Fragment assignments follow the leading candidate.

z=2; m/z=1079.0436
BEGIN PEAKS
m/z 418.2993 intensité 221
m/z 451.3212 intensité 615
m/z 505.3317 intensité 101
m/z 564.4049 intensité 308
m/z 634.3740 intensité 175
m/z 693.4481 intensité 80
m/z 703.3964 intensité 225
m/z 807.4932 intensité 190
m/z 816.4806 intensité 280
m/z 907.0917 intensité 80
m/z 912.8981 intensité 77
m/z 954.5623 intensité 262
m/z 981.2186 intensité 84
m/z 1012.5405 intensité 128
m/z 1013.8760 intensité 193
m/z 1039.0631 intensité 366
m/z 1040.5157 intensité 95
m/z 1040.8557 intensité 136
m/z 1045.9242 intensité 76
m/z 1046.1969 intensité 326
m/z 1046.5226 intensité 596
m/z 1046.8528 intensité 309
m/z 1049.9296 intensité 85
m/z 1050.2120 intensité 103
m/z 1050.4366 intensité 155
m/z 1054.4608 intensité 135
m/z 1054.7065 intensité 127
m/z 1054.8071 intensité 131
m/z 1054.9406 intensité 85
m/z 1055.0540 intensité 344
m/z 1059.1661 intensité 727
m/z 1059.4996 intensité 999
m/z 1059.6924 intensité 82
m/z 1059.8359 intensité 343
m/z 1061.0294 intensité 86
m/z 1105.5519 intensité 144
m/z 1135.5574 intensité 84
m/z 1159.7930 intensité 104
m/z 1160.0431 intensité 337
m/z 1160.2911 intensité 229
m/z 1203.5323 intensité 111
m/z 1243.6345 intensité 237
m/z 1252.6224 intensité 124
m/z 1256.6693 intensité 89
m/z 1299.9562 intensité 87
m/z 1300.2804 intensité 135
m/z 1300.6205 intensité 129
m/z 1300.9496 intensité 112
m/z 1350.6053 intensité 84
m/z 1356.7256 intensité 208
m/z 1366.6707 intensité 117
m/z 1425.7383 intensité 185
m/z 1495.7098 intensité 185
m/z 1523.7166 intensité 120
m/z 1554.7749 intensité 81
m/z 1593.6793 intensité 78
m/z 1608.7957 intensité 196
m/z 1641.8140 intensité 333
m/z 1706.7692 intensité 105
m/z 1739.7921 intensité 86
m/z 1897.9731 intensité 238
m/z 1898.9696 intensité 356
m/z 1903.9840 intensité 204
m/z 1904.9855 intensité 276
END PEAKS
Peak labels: [(418.2993, "b1+"), (451.3212, "y1+"), (505.3317, "b2+"), (564.4049, "y2+"), (634.3740, "b3+"), (693.4481, "y3+"), (703.3964, "b4-H3PO4+"), (807.4932, "y4+"), (816.4806, "b5-H3PO4+"), (954.5623, "y5+"), (1105.5519, "b7-H3PO4+"), (1203.5323, "b7+"), (1243.6345, "y7+"), (1252.6224, "b8-H3PO4+"), (1350.6053, "b8+"), (1356.7256, "y8+"), (1366.6707, "b9-H3PO4+"), (1425.7383, "y9-H3PO4+"), (1495.7098, "b10-H3PO4+"), (1523.7166, "y9+"), (1554.7749, "y10-H3PO4+"), (1593.6793, "b10+"), (1608.7957, "b11-H3PO4+"), (1641.8140, "y11-H3PO4+"), (1706.7692, "b11+"), (1739.7921, "y11+")]
Candidates, best first:
1. (tmtpro)-LSES(ph)IC(cam)EFNELK(tmtpro) (high, 99%)
Precursor mass error: +0.2 ppm
Matched intensity: 37%
Backbone bonds with an ion: 10 of 11
From protein: BTB/POZ domain-containing protein, putative (PF3D7_1238700, A0A144A4I8)
Organism: Plasmodium falciparum
Neutral mass: 2156.073 Da
Residues whose order the peaks leave open: C6-E7

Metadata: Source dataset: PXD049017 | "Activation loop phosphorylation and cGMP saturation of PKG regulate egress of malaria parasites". Organism(s): Plasmodium falciparum 3D7. Recorded for this sample: strain: 3D7; material: schizonts; treatment: compound 2 for 2 h then washout for 15 min; extract: phosphopeptides (SMOAC TiO2 and Fe-NTA), high pH reversed-phase fraction; tmt mix: PKG-GFP control, pkg T695A and pkg T695E lines (rapamycin treated), 3 biological x 2 technical replicates; fraction: 4. Protease: trypsin. Which instrument and fragmentation? Orbitrap Eclipse and CID.